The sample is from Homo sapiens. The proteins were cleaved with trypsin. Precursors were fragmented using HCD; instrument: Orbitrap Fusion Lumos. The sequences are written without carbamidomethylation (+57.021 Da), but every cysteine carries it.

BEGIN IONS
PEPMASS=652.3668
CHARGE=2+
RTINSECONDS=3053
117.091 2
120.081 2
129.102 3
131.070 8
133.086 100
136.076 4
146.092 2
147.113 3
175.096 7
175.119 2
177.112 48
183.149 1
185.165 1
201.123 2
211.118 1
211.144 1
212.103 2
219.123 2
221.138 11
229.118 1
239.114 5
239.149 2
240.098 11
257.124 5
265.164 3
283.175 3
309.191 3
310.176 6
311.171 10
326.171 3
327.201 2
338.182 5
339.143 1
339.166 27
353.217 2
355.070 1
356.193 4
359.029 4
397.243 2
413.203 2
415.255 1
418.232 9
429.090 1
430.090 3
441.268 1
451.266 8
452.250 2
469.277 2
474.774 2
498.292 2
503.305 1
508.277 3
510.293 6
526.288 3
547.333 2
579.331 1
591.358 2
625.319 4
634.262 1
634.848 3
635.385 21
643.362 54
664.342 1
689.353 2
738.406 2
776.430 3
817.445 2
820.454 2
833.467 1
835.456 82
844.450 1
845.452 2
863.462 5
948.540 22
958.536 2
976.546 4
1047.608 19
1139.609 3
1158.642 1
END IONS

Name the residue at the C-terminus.
K = lysine.

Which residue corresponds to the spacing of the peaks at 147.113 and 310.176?
They sit 163.063 apart, and that matches tyrosine (Y) (residue mass 163.063).

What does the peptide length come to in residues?
The peptide has 11 residues.

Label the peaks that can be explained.
129.102 = y1-H2O, 136.076 = Y immonium, 147.113 = y1, 183.149 = int. LP-CO, 201.123 = int. SI, 211.144 = int. LP, 229.118 = int. LD, 239.114 = b2-H2O, 240.098 = b2-NH3, 257.124 = b2, 310.176 = y2, 326.171 = int. PLD, 338.182 = b3-H2O, 339.166 = b3-NH3, 356.193 = b3, 413.203 = int. PLDS, 418.232 = y7^2, 451.266 = b4-H2O, 452.250 = b4-NH3, 469.277 = b4, 474.774 = y8^2, 510.293 = y4, 526.288 = int. PLDSI, 579.331 = y10-H2O^2, 625.319 = y5, 643.362 = prec-H2O^2, 689.353 = int. PLDSIY, 738.406 = y6, 776.430 = b7-H2O, 817.445 = y7-H2O, 835.456 = y7, 863.462 = b8-H2O, 948.540 = y8, 976.546 = b9-H2O, 1047.608 = y9, 1139.609 = b10-H2O, 1158.642 = y10-NH3

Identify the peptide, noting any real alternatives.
{"QQVLPLDSIYK": "99%"}

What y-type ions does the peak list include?
y1, y2, y4, y5, y6, y7, y8 and y9.

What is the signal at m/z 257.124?
m/z 257.124 is assigned as b2, that is, the first 2 residues (QQ), charge 1+.

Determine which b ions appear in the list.
b2, b3 and b4.

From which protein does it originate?
Structural maintenance of chromosomes flexible hinge domain-containing protein 1 (SMCHD1, A6NHR9), residues 1771 to 1781.